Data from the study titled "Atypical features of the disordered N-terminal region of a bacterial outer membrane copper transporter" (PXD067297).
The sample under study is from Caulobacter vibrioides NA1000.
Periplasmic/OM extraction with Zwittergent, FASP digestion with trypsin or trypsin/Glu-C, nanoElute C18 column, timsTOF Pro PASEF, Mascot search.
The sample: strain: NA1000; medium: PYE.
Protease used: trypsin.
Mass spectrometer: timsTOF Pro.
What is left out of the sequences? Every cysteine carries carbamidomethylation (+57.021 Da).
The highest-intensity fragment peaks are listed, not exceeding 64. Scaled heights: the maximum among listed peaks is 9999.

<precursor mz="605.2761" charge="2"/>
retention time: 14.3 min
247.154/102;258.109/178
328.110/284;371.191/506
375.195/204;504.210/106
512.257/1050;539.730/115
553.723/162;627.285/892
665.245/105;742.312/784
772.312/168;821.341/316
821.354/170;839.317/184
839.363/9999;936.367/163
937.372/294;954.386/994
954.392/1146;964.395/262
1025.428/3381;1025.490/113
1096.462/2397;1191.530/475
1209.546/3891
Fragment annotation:
375.20: y3 +EAR
512.26: y4 +H
627.29: y5 +D
742.31: y6 +D
839.36: y7 +P
954.39: y8 +D
1025.43: y9 +A
1096.46: y10 +A
371.19: b4
964.40: b9
821.35: y7-H2O
936.37: y8-H2O
937.37: y8-NH3
504.21: y9-H2O^2
539.73: y10-H2O^2
1209.55: prec
258.11: internal AAD
Likeliest peptide: LAADPDDHEAR (confidence 0.99)
Molecular formula: C49H76N16O20; Bonds covered: 9 of 10; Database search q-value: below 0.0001; From protein: Thioredoxin (CCNA_00109, A0A0H3C5Z7); Residues: 223-233; Organism: Caulobacter vibrioides; Neutral mass: 1208.538 Da